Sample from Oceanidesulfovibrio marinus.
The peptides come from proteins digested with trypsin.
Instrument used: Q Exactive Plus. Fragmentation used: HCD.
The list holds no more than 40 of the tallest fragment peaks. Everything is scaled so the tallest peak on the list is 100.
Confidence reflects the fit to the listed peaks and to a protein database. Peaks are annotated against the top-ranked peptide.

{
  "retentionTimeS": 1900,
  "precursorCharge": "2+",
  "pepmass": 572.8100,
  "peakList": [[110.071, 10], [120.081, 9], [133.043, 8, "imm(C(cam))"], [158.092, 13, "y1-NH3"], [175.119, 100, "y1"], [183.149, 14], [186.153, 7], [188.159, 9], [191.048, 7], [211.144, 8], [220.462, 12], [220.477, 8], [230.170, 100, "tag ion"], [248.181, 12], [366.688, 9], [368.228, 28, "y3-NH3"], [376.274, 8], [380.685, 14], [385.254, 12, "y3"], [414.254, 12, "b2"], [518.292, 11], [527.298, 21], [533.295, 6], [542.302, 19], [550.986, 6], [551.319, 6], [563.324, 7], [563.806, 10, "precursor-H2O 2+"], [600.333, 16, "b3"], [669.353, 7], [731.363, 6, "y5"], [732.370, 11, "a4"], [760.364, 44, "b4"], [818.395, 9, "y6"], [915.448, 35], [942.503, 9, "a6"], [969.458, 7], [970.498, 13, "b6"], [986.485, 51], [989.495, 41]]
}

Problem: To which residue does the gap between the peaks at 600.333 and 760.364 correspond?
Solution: The observed gap, 160.031, agrees with the residue mass of cysteine (C) with carbamidomethylation, 160.031.

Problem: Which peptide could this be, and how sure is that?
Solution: (tmt)-PSWC(cam)PLR
P(correct): 98%

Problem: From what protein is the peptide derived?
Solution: Uncharacterized protein (E8L03_04900, A0ABX6NDQ6), residues 42 to 48; it is shared, with other genes numbering 1.